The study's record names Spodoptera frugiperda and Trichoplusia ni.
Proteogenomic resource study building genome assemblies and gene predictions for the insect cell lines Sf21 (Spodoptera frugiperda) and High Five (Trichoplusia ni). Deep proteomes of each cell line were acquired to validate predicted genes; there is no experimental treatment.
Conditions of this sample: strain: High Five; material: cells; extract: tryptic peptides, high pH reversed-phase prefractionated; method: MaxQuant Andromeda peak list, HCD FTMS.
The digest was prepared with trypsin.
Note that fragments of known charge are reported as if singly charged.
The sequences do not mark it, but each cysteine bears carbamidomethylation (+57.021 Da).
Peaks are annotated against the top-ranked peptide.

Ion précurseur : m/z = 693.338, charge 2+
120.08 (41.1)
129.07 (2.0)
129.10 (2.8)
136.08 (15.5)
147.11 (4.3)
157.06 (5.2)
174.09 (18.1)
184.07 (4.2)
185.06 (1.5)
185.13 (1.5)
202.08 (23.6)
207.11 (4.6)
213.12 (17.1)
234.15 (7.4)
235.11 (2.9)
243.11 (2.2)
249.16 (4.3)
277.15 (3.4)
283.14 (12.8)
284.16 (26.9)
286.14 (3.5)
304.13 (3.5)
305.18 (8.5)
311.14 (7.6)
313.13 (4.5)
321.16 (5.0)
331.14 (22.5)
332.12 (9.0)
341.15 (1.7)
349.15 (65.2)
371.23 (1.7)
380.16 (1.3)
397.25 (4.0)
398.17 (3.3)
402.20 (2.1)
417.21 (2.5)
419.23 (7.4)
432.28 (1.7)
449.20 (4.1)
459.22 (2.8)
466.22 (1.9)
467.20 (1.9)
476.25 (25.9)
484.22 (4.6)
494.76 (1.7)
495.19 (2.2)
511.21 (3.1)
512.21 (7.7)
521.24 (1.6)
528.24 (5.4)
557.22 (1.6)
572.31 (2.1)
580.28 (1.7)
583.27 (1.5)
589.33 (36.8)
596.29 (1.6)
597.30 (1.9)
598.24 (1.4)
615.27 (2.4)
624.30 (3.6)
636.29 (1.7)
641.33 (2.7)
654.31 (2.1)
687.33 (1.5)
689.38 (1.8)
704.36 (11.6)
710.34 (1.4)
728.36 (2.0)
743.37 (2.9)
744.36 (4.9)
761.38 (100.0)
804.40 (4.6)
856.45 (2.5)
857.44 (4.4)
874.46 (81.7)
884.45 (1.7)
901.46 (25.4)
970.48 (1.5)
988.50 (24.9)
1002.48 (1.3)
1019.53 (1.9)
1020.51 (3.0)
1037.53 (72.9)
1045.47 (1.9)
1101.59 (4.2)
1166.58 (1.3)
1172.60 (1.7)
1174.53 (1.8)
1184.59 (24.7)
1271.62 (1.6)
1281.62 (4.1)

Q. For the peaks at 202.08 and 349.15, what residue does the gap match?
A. gap=147.07; residue=phenylalanine (F); residue mass=147.07

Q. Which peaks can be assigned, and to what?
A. F immonium 120.08, y1-H2O 129.10, Y immonium 136.08, y1 147.11, a2 174.09, b2-H2O 184.07, b2-NH3 185.06, b2 202.08, int. SF-CO 207.11, y2 234.15, int. SF 235.11, int. GNA 243.11, int. YL-CO 249.16, int. YL 277.15, int. FY-CO 283.14, int. LGD 286.14, y3 305.18, int. FY 311.14, a3 321.16, b3-H2O 331.14, b3-NH3 332.12, b3 349.15, int. SFY 398.17, y4-NH3 402.20, y4 419.23, int. YLGD 449.20, y5-NH3 459.22, y5 476.25, a4 484.22, b4 512.21, y6-NH3 572.31, y6 589.33, y7-NH3 687.33, y7 704.36, y8-H2O 743.37, y8-NH3 744.36, y8 761.38, y9-H2O 856.45, y9-NH3 857.44, y9 874.46, y10-H2O 1019.53, y10-NH3 1020.51, y10 1037.53, y11-H2O 1166.58, y11 1184.59, y12 1271.62

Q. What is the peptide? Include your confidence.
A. NSFYLGDIGNASK
Confidence: 99%

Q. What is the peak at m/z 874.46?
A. Identity of m/z 874.46: y9 - the last 9 residues (LGDIGNASK), charge 1+.

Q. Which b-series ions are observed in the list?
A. b2, b3 and b4.

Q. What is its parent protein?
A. Cytokine-like nuclear factor N-PAC (LOC118270927, A0A9R0ELE3, Spodoptera frugiperda), residues 397 to 409 (other genes whose proteins hold it: 1).